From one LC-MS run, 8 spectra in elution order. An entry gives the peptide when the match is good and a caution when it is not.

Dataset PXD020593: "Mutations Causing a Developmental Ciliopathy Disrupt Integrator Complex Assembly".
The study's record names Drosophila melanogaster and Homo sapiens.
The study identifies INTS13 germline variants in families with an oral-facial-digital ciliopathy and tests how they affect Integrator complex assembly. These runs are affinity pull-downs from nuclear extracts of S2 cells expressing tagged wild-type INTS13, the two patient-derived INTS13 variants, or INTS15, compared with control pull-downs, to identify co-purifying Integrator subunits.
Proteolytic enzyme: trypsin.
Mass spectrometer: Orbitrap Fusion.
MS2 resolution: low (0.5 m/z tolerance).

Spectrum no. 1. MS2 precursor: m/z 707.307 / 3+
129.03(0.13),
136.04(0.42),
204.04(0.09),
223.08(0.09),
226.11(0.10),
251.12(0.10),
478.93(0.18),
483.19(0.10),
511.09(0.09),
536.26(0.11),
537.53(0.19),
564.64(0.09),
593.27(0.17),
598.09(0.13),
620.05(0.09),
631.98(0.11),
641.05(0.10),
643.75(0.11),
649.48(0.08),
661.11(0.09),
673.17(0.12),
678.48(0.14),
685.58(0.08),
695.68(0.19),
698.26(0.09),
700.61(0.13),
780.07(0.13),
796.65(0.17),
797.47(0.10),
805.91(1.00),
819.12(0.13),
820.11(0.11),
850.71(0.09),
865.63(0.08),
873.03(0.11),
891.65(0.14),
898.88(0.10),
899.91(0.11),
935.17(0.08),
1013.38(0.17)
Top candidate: YSDGSPGTGIGN(deam)GHGGGSGSGANR
Reliability: 0.80
Other possibilities: n/a
Assigned peaks:
129.03(0.13) [none],
136.04(0.42) [Y immonium],
204.04(0.09) [none],
223.08(0.09) [a2],
226.11(0.10) [none],
251.12(0.10) [b2],
478.93(0.18) [y11++],
483.19(0.10) [none],
511.09(0.09) [none],
536.26(0.11) [none],
537.53(0.19) [none],
564.64(0.09) [y13++],
593.27(0.17) [y14++],
598.09(0.13) [none],
620.05(0.09) [none],
631.98(0.11) [none],
641.05(0.10) [none],
643.75(0.11) [none],
649.48(0.08) [none],
661.11(0.09) [none],
673.17(0.12) [none],
678.48(0.14) [y16++],
685.58(0.08) [none],
695.68(0.19) [none],
698.26(0.09) [none],
700.61(0.13) [none],
780.07(0.13) [none],
796.65(0.17) [none],
797.47(0.10) [none],
805.91(1.00) [y19++],
819.12(0.13) [y10],
820.11(0.11) [none],
850.71(0.09) [none],
865.63(0.08) [none],
873.03(0.11) [none],
891.65(0.14) [none],
898.88(0.10) [none],
899.91(0.11) [none],
935.17(0.08) [none],
1013.38(0.17) [y12]

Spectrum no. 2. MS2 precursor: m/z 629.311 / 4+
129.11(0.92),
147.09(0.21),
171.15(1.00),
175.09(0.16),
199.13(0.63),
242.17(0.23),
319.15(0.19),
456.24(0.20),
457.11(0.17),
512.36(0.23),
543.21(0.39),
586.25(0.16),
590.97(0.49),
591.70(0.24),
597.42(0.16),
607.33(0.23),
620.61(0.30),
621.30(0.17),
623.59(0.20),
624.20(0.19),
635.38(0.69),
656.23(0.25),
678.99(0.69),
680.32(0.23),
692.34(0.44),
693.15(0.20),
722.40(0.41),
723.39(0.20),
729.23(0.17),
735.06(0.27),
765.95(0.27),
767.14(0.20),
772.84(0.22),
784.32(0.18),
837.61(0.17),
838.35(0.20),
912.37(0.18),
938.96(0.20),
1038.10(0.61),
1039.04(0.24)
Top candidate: VVLKPTSN(deam)GSSSSGGDQQQLSHSGR
Reliability: 0.95
Other possibilities: n/a
Modifications: deamidation on N8 | Formula: C101H168N34O41 | Monoisotopic mass: 2513.2106 Da
Assigned peaks:
129.11(0.92) [none],
147.09(0.21) [none],
171.15(1.00) [a2],
175.09(0.16) [y1],
199.13(0.63) [b2],
242.17(0.23) [none],
319.15(0.19) [y3],
456.24(0.20) [y4],
457.11(0.17) [none],
512.36(0.23) [none],
543.21(0.39) [y5],
586.25(0.16) [none],
590.97(0.49) [none],
591.70(0.24) [none],
597.42(0.16) [y18+++],
607.33(0.23) [none],
620.61(0.30) [none],
621.30(0.17) [b6-NH3],
623.59(0.20) [b13++],
624.20(0.19) [none],
635.38(0.69) [y12++],
656.23(0.25) [y6],
678.99(0.69) [y13++],
680.32(0.23) [b15++],
692.34(0.44) [y21+++],
693.15(0.20) [none],
722.40(0.41) [y14++],
723.39(0.20) [none],
729.23(0.17) [none],
735.06(0.27) [y22+++],
765.95(0.27) [y15++],
767.14(0.20) [none],
772.84(0.22) [y23+++],
784.32(0.18) [y7],
837.61(0.17) [none],
838.35(0.20) [y17++],
912.37(0.18) [y8],
938.96(0.20) [y19++],
1038.10(0.61) [y21++],
1039.04(0.24) [none]

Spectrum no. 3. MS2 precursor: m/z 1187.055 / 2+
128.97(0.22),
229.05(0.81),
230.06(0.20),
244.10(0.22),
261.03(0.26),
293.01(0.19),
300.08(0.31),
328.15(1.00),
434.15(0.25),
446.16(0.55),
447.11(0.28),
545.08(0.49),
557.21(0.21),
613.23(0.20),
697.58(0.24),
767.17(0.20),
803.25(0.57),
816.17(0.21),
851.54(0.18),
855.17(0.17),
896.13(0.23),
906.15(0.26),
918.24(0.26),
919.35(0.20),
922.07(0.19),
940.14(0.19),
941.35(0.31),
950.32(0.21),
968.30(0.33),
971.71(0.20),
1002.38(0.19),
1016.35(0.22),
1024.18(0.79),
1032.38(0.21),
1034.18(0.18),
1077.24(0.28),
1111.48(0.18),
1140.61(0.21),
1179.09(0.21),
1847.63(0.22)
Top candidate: NNVPTGGSNVSVSQGGN(deam)GNSVGQNK
Reliability: 0.95
Other possibilities: n/a
Modifications: deamidation on N17 | Formula: C93H153N33O40 | Monoisotopic mass: 2372.0953 Da | Organism: Drosophila melanogaster
Assigned peaks:
128.97(0.22) [y1-H2O],
229.05(0.81) [b2],
230.06(0.20) [none],
244.10(0.22) [y2-NH3],
261.03(0.26) [y2],
293.01(0.19) [none],
300.08(0.31) [a3],
328.15(1.00) [b3],
434.15(0.25) [none],
446.16(0.55) [y4],
447.11(0.28) [none],
545.08(0.49) [y5],
557.21(0.21) [none],
613.23(0.20) [none],
697.58(0.24) [none],
767.17(0.20) [y16++],
803.25(0.57) [y8],
816.17(0.21) [none],
851.54(0.18) [none],
855.17(0.17) [none],
896.13(0.23) [y19++],
906.15(0.26) [none],
918.24(0.26) [y9],
919.35(0.20) [none],
922.07(0.19) [none],
940.14(0.19) [b10],
941.35(0.31) [none],
950.32(0.21) [none],
968.30(0.33) [none],
971.71(0.20) [none],
1002.38(0.19) [none],
1016.35(0.22) [none],
1024.18(0.79) [none],
1032.38(0.21) [y11],
1034.18(0.18) [none],
1077.24(0.28) [none],
1111.48(0.18) [none],
1140.61(0.21) [none],
1179.09(0.21) [none],
1847.63(0.22) [y20]

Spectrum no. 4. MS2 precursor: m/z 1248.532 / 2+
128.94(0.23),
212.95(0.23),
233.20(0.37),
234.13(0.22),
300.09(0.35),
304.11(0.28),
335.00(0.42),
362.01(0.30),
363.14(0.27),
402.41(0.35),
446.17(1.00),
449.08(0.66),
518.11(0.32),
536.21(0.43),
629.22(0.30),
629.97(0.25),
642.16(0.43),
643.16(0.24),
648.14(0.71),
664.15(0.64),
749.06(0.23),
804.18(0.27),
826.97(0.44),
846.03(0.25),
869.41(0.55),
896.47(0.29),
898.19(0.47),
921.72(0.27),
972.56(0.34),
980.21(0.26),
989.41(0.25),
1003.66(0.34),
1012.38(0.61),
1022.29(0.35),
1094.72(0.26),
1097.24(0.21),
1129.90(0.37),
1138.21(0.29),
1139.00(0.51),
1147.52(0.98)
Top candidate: SDPYGQTGGSGN(deam)AYQNAYQSSGASK
Reliability: 0.70
Other possibilities: SDPYGQTGGSGNAYQ(deam)NAYQSSGASK (0.15); SDPYGQTGGSGNAYQN(deam)AYQSSGASK (0.05)
Same sequence; the site is what is uncertain.
Organism: Drosophila melanogaster
Assigned peaks (best match):
128.94(0.23) [y1-H2O],
212.95(0.23) [none],
233.20(0.37) [none],
234.13(0.22) [none],
300.09(0.35) [b3],
304.11(0.28) [none],
335.00(0.42) [none],
362.01(0.30) [y4],
363.14(0.27) [none],
402.41(0.35) [none],
446.17(1.00) [none],
449.08(0.66) [y5],
518.11(0.32) [none],
536.21(0.43) [y6],
629.22(0.30) [none],
629.97(0.25) [b6-H2O],
642.16(0.43) [none],
643.16(0.24) [none],
648.14(0.71) [b6],
664.15(0.64) [y7],
749.06(0.23) [b7],
804.18(0.27) [none],
826.97(0.44) [y8],
846.03(0.25) [y17++ or b9-NH3],
869.41(0.55) [none],
896.47(0.29) [none],
898.19(0.47) [y9],
921.72(0.27) [none],
972.56(0.34) [none],
980.21(0.26) [none],
989.41(0.25) [b11-H2O or y20++],
1003.66(0.34) [none],
1012.38(0.61) [y10],
1022.29(0.35) [none],
1094.72(0.26) [none],
1097.24(0.21) [none],
1129.90(0.37) [none],
1138.21(0.29) [none],
1139.00(0.51) [none],
1147.52(0.98) [y23++]

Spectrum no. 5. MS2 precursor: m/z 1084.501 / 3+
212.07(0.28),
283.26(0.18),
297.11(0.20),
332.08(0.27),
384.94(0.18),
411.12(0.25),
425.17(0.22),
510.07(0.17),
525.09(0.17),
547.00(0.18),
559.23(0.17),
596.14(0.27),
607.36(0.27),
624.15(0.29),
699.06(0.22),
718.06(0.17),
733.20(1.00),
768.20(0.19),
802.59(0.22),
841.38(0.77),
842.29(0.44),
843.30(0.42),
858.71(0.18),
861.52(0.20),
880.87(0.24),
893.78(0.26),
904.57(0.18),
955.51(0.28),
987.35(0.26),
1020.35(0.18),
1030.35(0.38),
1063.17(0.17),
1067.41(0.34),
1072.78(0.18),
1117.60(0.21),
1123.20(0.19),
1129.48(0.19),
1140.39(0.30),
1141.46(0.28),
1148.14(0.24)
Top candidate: NYM(ox)MNQQHGAPNAQNAPNLGQNPGQNLGQK picked at isotope +1
Reliability: 0.80
Other possibilities: NYMM(ox)NQQHGAPNAQNAPNLGQNPGQNLGQK picked at isotope +1 (0.10)
Same sequence; the site is what is uncertain.
Organism: Drosophila melanogaster
Assigned peaks (best match):
212.07(0.28) [none],
283.26(0.18) [none],
297.11(0.20) [none],
332.08(0.27) [y3],
384.94(0.18) [none],
411.12(0.25) [none],
425.17(0.22) [b3],
510.07(0.17) [none],
525.09(0.17) [none],
547.00(0.18) [none],
559.23(0.17) [y5],
596.14(0.27) [b10++],
607.36(0.27) [none],
624.15(0.29) [none],
699.06(0.22) [none],
718.06(0.17) [none],
733.20(1.00) [y14++],
768.20(0.19) [y15++],
802.59(0.22) [none],
841.38(0.77) [y8],
842.29(0.44) [y8 isotope],
843.30(0.42) [none],
858.71(0.18) [b15++],
861.52(0.20) [none],
880.87(0.24) [none],
893.78(0.26) [b16++],
904.57(0.18) [none],
955.51(0.28) [y9],
987.35(0.26) [none],
1020.35(0.18) [none],
1030.35(0.38) [y20++],
1063.17(0.17) [b8],
1067.41(0.34) [none],
1072.78(0.18) [none],
1117.60(0.21) [none],
1123.20(0.19) [none],
1129.48(0.19) [none],
1140.39(0.30) [y11],
1141.46(0.28) [none],
1148.14(0.24) [none]

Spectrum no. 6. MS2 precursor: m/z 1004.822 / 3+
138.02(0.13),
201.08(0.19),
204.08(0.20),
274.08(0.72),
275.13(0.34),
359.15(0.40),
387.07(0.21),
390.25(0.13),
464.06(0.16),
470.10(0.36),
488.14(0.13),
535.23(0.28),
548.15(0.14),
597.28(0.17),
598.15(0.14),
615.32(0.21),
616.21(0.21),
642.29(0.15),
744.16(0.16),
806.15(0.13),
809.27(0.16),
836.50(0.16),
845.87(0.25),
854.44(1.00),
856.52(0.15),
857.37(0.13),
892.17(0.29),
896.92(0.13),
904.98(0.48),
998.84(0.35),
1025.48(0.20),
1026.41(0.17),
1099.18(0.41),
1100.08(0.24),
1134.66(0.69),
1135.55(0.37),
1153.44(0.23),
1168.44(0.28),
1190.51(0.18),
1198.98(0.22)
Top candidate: TGDITQQASNNVAASSITVQSENFSADKK picked at isotope +1
Reliability: 0.80
Other possibilities: n/a
Assigned peaks:
138.02(0.13) [y2++ or b3++],
201.08(0.19) [none],
204.08(0.20) [none],
274.08(0.72) [b3],
275.13(0.34) [y2],
359.15(0.40) [a4],
387.07(0.21) [b4],
390.25(0.13) [y3],
464.06(0.16) [none],
470.10(0.36) [b5-H2O or y8++],
488.14(0.13) [b5],
535.23(0.28) [none],
548.15(0.14) [y5],
597.28(0.17) [none],
598.15(0.14) [none],
615.32(0.21) [b12++],
616.21(0.21) [b6],
642.29(0.15) [none],
744.16(0.16) [b7],
806.15(0.13) [none],
809.27(0.16) [y7],
836.50(0.16) [none],
845.87(0.25) [none],
854.44(1.00) [none],
856.52(0.15) [y16++],
857.37(0.13) [none],
892.17(0.29) [y17++],
896.92(0.13) [none],
904.98(0.48) [none],
998.84(0.35) [none],
1025.48(0.20) [y9],
1026.41(0.17) [none],
1099.18(0.41) [y21++],
1100.08(0.24) [none],
1134.66(0.69) [y22++],
1135.55(0.37) [none],
1153.44(0.23) [y10],
1168.44(0.28) [none],
1190.51(0.18) [none],
1198.98(0.22) [y23++]

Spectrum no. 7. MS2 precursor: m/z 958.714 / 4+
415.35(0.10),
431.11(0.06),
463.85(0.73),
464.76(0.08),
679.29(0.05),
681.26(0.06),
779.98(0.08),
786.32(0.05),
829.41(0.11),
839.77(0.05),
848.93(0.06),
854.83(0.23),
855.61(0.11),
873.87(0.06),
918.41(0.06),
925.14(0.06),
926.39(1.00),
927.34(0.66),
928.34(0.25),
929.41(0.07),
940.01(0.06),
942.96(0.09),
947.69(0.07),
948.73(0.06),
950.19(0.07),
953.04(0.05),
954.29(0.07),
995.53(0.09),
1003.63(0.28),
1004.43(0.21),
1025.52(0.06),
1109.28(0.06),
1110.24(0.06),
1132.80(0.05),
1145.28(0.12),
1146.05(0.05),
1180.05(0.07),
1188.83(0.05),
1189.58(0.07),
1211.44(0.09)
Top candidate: EKDSNPDGSAAN(deam)GIIGLTHGAPDASNAGSTVPPTAEGQVK
Reliability: 0.45
Other possibilities: EKDSNPDGSAANGIIGLTHGAPDASNAGSTVPPTAEGQVK picked at isotope +1 (0.10); EKDSNPDGSAANGIIGLTHGAPDASN(deam)AGSTVPPTAEGQVK (0.05); EKDSN(deam)PDGSAANGIIGLTHGAPDASNAGSTVPPTAEGQVK (0.05)
Assigned peaks (best match):
415.35(0.10) [y8++],
431.11(0.06) [y4],
463.85(0.73) [y9++],
464.76(0.08) [none],
679.29(0.05) [b14++],
681.26(0.06) [none],
779.98(0.08) [none],
786.32(0.05) [b7],
829.41(0.11) [y8],
839.77(0.05) [none],
848.93(0.06) [none],
854.83(0.23) [b27+++],
855.61(0.11) [none],
873.87(0.06) [none],
918.41(0.06) [none],
925.14(0.06) [none],
926.39(1.00) [y9],
927.34(0.66) [y9 isotope],
928.34(0.25) [none],
929.41(0.07) [none],
940.01(0.06) [none],
942.96(0.09) [none],
947.69(0.07) [none],
948.73(0.06) [none],
950.19(0.07) [none],
953.04(0.05) [none],
954.29(0.07) [precursor-H2O++++],
995.53(0.09) [none],
1003.63(0.28) [b21++],
1004.43(0.21) [none],
1025.52(0.06) [y10],
1109.28(0.06) [none],
1110.24(0.06) [b23++],
1132.80(0.05) [none],
1145.28(0.12) [b24++],
1146.05(0.05) [none],
1180.05(0.07) [b25-H2O++],
1188.83(0.05) [none],
1189.58(0.07) [none],
1211.44(0.09) [none]

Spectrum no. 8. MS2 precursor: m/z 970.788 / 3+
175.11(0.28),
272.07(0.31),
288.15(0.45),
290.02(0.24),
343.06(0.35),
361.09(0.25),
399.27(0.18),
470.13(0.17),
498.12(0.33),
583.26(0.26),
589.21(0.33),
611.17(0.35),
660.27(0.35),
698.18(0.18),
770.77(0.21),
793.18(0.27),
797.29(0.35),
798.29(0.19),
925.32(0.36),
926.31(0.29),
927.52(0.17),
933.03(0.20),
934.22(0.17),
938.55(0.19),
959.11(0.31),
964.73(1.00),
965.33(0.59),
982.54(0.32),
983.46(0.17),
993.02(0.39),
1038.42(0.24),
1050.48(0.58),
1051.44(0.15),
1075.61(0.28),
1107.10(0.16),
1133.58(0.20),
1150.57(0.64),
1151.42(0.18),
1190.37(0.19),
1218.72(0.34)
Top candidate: EC(cam)AHLSLN(deam)GASNDC(cam)TLQLQHAATELR
Reliability: 0.98
Other possibilities: n/a
Modifications: carbamidomethylation on C2, deamidation on N8 and carbamidomethylation on C14 | Formula: C118H192N38O44S2 | Monoisotopic mass: 2909.3396 Da | Organism: Drosophila melanogaster
Assigned peaks:
175.11(0.28) [y1],
272.07(0.31) [b2-H2O],
288.15(0.45) [y2],
290.02(0.24) [b2],
343.06(0.35) [b3-H2O],
361.09(0.25) [b3],
399.27(0.18) [y7++],
470.13(0.17) [a4],
498.12(0.33) [b4],
583.26(0.26) [none],
589.21(0.33) [y5],
611.17(0.35) [b5],
660.27(0.35) [y6],
698.18(0.18) [b6],
770.77(0.21) [y13++],
793.18(0.27) [b7-H2O],
797.29(0.35) [y7],
798.29(0.19) [y7 isotope],
925.32(0.36) [y8],
926.31(0.29) [none],
927.52(0.17) [none],
933.03(0.20) [none],
934.22(0.17) [none],
938.55(0.19) [none],
959.11(0.31) [none],
964.73(1.00) [none],
965.33(0.59) [none],
982.54(0.32) [none],
983.46(0.17) [none],
993.02(0.39) [y18++],
1038.42(0.24) [y9],
1050.48(0.58) [y19++],
1051.44(0.15) [none],
1075.61(0.28) [none],
1107.10(0.16) [y20++],
1133.58(0.20) [none],
1150.57(0.64) [y21++],
1151.42(0.18) [none],
1190.37(0.19) [none],
1218.72(0.34) [none]